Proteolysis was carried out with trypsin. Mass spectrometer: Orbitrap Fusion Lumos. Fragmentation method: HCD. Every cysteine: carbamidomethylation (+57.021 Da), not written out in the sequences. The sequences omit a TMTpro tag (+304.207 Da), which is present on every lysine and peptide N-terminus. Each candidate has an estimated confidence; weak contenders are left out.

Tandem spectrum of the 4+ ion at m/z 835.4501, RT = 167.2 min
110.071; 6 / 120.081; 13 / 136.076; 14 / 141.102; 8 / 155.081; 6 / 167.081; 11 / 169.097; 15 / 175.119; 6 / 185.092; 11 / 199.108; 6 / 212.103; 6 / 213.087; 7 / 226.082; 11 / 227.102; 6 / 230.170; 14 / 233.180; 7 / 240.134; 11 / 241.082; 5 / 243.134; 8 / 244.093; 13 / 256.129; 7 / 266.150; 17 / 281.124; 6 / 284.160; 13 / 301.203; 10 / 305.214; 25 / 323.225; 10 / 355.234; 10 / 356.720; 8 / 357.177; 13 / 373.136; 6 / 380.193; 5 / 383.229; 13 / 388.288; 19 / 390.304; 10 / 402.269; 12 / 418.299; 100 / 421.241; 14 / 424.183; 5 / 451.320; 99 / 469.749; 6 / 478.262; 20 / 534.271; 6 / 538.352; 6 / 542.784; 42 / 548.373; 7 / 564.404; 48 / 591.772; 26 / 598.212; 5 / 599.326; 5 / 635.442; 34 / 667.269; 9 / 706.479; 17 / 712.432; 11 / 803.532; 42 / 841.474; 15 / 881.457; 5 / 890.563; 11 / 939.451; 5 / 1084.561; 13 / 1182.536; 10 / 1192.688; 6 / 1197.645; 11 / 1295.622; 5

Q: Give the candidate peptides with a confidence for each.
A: LPS[Phospho]QENELLENPSVVLSTNSPAALK 99%

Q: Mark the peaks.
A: int PA-CO = 141.10; int PS-H2O = 167.08; int PA = 169.10; int PS = 185.09; int NP = 212.10; int EN-H2O = 226.08; int PAA = 240.13; int EL = 243.13; int EN = 244.09; int SPA = 256.13; int PSV-H2O = 266.15; int PSV = 284.16; tag ion = 305.21; int NEL = 357.18; int ENE = 373.14; int PSVV = 383.23; a1 = 390.30; y5^2 = 402.27; b1 = 418.30; y1 = 451.32; y2 = 564.40; y3 = 635.44; y4 = 706.48; b4-H3PO4 = 712.43; y5 = 803.53; b5-H3PO4 = 841.47; y6 = 890.56; b5 = 939.45; b7-H3PO4 = 1084.56; b7 = 1182.54; y9 = 1192.69; b8-H3PO4 = 1197.65; b8 = 1295.62